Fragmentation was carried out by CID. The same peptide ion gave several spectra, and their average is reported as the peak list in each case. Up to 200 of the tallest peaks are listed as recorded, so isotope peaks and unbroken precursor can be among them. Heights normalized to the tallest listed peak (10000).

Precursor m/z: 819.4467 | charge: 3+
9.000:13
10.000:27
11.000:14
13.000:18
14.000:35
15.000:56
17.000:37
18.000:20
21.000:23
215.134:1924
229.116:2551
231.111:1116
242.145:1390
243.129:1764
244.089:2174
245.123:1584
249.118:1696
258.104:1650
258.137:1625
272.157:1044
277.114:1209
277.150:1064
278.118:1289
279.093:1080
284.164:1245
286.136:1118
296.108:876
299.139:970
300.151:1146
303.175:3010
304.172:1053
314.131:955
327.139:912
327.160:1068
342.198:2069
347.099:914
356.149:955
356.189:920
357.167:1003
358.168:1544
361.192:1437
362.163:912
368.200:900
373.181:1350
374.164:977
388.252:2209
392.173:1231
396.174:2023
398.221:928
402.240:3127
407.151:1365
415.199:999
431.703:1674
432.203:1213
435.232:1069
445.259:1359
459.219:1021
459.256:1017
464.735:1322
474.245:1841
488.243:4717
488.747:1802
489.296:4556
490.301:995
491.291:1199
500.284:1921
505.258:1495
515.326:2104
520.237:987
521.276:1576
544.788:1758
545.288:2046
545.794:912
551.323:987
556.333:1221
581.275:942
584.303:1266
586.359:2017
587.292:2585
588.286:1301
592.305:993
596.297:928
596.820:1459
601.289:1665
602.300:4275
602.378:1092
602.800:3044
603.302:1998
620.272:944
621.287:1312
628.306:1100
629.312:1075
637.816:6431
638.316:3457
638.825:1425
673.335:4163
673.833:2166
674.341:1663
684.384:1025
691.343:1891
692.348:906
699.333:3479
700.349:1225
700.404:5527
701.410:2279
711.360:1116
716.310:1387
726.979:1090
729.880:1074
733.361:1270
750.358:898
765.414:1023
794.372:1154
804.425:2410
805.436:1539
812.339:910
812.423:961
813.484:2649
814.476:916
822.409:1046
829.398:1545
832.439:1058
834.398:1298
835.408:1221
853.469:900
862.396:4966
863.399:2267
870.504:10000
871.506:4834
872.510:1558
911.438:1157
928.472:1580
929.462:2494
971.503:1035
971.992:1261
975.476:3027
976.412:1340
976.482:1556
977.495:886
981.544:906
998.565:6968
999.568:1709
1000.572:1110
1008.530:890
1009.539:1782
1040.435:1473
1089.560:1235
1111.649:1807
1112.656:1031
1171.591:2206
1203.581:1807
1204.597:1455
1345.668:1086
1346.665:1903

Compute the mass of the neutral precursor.
The m/z less the proton mass (1.00728), all multiplied by 3, is 2455.318 Da.

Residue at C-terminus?
The residue is arginine (R).

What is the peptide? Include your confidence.
DTRPTGAYLLDAALQGINAIVGAR [confident]

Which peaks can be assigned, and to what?
mz,ion
303.175,y3 +GAR
402.240,y4 +V
515.326,y5 +I
586.359,y6 +A
700.404,y7 +N
813.484,y8 +I
870.504,y9 +G
998.565,y10 +Q
1111.649,y11 +L
556.333,y11 2+
373.181,b3 +DTR
286.136,b5 2+ +PT
628.306,b6 +G
699.333,b7 +A
862.396,b8 +Y
431.703,b8 2+
975.476,b9 +L
488.243,b9 2+
544.788,b10 2+ +L
1203.581,b11 +D
602.300,b11 2+
637.816,b12 2+ +A
1345.668,b13 +A
673.335,b13 2+
729.880,b14 2+ +L
822.409,b16 2+ +QG
971.503,b19 2+ +INA
342.198,y7-NH3 2+
853.469,y9-NH3
981.544,y10-NH3
356.149,b3-NH3
834.398,a8
229.116,int(LD)
242.145,int(LQ)
258.104,int(DAA)
277.150,int(YL)
300.151,int(LDA)
327.160,int(PTGA)
356.189,int(GINA)
505.258,int(YLLD)
603.302,int(PTGAYL)
304.172,y3 isotope
432.203,b8 2+ isotope
488.747,b9 2+ isotope
545.288,b10 2+ isotope
545.794,b10 2+ 2nd isotope
602.800,b11 2+ isotope
638.316,b12 2+ isotope
638.825,b12 2+ 2nd isotope
673.833,b13 2+ isotope
674.341,b13 2+ 2nd isotope
701.410,y7 isotope
814.476,y8 isotope
835.408,a8 isotope
863.399,b8 isotope
871.506,y9 isotope
872.510,y9 2nd isotope
971.992,b19 2+ isotope
976.482,b9 isotope
977.495,b9 2nd isotope
999.568,y10 isotope
1000.572,y10 2nd isotope
1112.656,y11 isotope
1204.597,b11 isotope

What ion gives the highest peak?
The signal at m/z 870.504 corresponds to y9, namely the last 9 residues (GINAIVGAR), charge 1+.

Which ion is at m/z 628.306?
m/z 628.306 is identified as b6, representing the first 6 residues (DTRPTG), charge 1+.